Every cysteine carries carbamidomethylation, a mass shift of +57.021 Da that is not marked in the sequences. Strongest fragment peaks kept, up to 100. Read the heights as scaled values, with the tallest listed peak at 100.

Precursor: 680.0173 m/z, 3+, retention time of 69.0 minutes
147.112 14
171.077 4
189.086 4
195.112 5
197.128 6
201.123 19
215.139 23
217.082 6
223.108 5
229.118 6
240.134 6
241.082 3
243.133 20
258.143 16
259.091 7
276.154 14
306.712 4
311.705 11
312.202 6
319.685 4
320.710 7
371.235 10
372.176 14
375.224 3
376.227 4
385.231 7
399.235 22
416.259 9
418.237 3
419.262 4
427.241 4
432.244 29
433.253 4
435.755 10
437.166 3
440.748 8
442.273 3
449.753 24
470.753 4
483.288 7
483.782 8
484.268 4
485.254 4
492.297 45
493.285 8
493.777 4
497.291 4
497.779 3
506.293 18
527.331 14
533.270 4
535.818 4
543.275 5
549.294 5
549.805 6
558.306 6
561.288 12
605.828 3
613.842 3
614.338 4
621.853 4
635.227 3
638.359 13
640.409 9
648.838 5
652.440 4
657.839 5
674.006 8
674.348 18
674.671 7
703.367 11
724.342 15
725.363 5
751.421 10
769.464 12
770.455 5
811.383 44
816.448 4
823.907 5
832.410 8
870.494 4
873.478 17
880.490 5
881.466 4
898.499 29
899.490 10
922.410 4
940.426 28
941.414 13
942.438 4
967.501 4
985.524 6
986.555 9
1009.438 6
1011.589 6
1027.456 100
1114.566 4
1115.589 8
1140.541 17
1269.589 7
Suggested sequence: RLEKLEEISESYEGVEK
Certainty: 99%
Error: +1.7 ppm
Share of listed intensity explained: 68%
Backbone bonds with an ion: 14 of 16
Measured neutral mass: 2037.030 Da
Residues whose order the peaks leave open: R1-E3
Peaks accounted for:
147.112 → y_1
276.154 → y_2
375.224 → y_3
432.244 → y_4
561.288 → y_5
724.342 → y_6
811.383 → y_7
940.426 → y_8
1027.456 → y_9
1140.541 → y_10
1269.589 → y_11
399.235 → b_3
527.331 → b_4
640.409 → b_5
320.710 → b_5^2
769.464 → b_6
385.231 → b_6^2
898.499 → b_7
449.753 → b_7^2
1011.589 → b_8
506.293 → b_8^2
549.805 → b_9^2
614.338 → b_10^2
657.839 → b_11^2
832.410 → b_14^2
258.143 → y_2-H2O
543.275 → y_5-H2O
922.410 → y_8-H2O
1009.438 → y_9-H2O
311.705 → b_5-H2O^2
312.202 → b_5-NH3^2
376.227 → b_6-H2O^2
880.490 → b_7-H2O
881.466 → b_7-NH3
440.748 → b_7-H2O^2
497.291 → b_8-H2O^2
497.779 → b_8-NH3^2
605.828 → b_10-NH3^2
648.838 → b_11-H2O^2
823.907 → b_14-NH3^2
371.235 → a_3
674.006 → precursor-H2O^3
674.348 → precursor-NH3^3
189.086 → int(SE-CO)
201.123 → int(IS)
215.139 → int(LE-CO)
217.082 → int(SE)
229.118 → int(VE)
241.082 → int(EE-H2O)
243.133 → int(LE)
259.091 → int(EE)
372.176 → int(LEE)
437.166 → int(SYEG)

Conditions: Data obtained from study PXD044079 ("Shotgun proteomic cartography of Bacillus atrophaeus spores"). Origin (species): Bacillus atrophaeus ATCC 9372. Proteins were digested with trypsin. Instrument | Q Exactive HF.